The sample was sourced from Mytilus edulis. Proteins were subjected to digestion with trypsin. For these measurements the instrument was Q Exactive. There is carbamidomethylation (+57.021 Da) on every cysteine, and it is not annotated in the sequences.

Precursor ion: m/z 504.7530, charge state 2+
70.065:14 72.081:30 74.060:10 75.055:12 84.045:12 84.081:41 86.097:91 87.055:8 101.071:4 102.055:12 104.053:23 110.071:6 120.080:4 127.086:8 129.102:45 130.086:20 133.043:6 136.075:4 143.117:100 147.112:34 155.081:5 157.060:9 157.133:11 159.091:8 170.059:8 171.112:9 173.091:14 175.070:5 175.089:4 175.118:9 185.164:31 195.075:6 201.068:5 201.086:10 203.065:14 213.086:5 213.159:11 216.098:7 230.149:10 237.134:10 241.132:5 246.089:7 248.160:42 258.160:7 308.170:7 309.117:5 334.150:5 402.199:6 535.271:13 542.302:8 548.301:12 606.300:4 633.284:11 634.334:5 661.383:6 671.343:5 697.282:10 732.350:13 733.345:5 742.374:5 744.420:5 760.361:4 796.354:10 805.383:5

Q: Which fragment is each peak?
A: 86.097 -> immonium L/I, 129.102 -> y1-H2O, 84.081 -> immonium K-NH3, 147.112 -> y1, 72.081 -> immonium V, 104.053 -> immonium M, 130.086 -> y1-NH3, 173.091 -> a2, 548.301 -> y5, 102.055 -> immonium E, 84.045 -> immonium E-H2O, 201.086 -> b2, 661.383 -> y6, 402.199 -> internal-SSQV, 744.420 -> y7-CH4SO, 101.071 -> immonium Q

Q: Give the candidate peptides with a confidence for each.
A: AEM(+15.99)LSSQVK [firm, 98%]